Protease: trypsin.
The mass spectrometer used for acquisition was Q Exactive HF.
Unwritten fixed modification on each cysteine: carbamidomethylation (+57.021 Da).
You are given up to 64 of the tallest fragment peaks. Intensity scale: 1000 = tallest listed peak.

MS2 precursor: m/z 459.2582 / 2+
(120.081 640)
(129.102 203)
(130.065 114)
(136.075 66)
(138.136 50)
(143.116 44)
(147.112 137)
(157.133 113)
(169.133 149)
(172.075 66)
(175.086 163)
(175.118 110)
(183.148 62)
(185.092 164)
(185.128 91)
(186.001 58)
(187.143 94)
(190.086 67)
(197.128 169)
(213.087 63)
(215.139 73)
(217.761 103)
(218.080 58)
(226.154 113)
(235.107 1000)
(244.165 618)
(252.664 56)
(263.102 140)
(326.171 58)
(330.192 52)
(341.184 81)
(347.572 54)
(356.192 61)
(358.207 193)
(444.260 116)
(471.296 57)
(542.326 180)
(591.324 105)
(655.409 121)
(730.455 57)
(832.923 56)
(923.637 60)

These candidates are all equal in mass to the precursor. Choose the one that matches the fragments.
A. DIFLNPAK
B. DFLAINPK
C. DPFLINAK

B, sequence DFLAINPK. The b and y ion matches total 2 for A, 7 for B and 2 for C.

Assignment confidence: confident, 99%
Peak labels:
* 235.107 = a2
* 120.081 = Imm-F
* 244.165 = y2
* 129.102 = y1-H2O
* 358.207 = y3
* 542.326 = y5
* 263.102 = b2
* 147.112 = y1
* 655.409 = y6
* 226.154 = y2-H2O
* 157.133 = LA-CO internal
* 185.128 = LA internal
* 341.184 = y3-NH3
* 471.296 = y4